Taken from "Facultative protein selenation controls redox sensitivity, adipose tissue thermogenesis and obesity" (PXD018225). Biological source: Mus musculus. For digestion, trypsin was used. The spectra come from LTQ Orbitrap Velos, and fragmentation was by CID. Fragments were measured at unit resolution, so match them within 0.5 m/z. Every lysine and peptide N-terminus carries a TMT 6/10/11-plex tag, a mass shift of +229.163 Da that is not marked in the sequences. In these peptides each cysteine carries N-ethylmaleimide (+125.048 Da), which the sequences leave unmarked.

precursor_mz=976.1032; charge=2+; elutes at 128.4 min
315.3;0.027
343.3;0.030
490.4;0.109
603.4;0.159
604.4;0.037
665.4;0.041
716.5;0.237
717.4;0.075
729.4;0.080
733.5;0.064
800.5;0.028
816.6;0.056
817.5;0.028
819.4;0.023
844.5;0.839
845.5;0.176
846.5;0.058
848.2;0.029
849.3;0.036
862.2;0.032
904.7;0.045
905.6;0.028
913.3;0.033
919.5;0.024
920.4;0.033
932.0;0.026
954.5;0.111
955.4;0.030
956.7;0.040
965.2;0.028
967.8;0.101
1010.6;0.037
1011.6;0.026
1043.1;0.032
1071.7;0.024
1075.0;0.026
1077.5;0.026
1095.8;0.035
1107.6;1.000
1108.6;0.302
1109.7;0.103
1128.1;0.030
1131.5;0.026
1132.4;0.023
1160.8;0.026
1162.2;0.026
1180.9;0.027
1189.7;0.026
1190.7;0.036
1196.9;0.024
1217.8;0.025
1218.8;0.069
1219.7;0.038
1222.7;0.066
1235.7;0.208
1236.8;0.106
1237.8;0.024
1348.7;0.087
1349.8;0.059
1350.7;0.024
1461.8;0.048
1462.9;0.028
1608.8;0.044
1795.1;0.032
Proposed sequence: LFLLQPPLAPSGLSLR (confidence 99%)
Modified residues: only the fixed ones
Formula: C90[13C]4H156N21[15N]O22
Error: +2.5 ppm
Matched intensity: 73%
Backbone bonds with an ion: 7 of 15
Protein: Rhomboid domain-containing protein 2 (Rhbdd2, Q8VEK2)
Location: 36-51
Neutral mass: 1950.192 Da
Explained peaks: 315.3 is a1, 343.3 is b1, 490.4 is b2, 603.4 is b3, 604.4 is b3 iso1, 716.5 is b4, 717.4 is b4 iso1, 729.4 is y7, 800.5 is y8, 816.6 is a5, 844.5 is b5, 845.5 is b5 iso1, 1107.6 is y11, 1108.6 is y11 iso1, 1217.8 is y12-H2O, 1218.8 is y12-NH3, 1219.7 is y12-NH3 iso1, 1222.7 is b9, 1235.7 is y12, 1236.8 is y12 iso1, 1348.7 is y13, 1349.8 is y13 iso1, 1461.8 is y14, 1462.9 is y14 iso1, 1608.8 is y15